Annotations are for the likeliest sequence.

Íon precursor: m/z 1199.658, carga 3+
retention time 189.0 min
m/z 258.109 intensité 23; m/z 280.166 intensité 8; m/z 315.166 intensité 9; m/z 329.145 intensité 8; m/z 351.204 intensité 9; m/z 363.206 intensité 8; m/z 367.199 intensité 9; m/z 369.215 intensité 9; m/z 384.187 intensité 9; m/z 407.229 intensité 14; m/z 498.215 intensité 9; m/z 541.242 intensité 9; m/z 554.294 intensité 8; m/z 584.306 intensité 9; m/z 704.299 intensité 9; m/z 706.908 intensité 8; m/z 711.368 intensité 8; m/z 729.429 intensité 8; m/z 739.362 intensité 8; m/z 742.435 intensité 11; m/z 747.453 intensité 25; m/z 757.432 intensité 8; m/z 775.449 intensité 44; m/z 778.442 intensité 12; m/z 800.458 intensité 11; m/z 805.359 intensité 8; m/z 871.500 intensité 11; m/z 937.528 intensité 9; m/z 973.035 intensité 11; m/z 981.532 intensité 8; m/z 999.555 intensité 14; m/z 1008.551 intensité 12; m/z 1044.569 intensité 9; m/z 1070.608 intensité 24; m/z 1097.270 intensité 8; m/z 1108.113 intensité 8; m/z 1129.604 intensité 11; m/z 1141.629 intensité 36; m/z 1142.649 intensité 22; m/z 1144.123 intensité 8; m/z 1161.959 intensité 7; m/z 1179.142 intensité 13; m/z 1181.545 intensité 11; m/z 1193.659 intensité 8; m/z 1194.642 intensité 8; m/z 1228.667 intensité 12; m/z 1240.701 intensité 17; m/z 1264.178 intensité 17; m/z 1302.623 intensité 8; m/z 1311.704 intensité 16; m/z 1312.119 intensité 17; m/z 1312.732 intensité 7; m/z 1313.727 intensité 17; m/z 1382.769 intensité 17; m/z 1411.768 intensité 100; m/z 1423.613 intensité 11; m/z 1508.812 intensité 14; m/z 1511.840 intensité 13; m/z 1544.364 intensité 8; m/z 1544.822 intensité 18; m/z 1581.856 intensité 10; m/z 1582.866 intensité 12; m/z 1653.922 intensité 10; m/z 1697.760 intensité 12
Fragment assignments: no assignments
Candidate peptides: not identified

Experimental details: Peptides were generated by digestion with trypsin. Instrument: Q Exactive HF; fragmentation: HCD.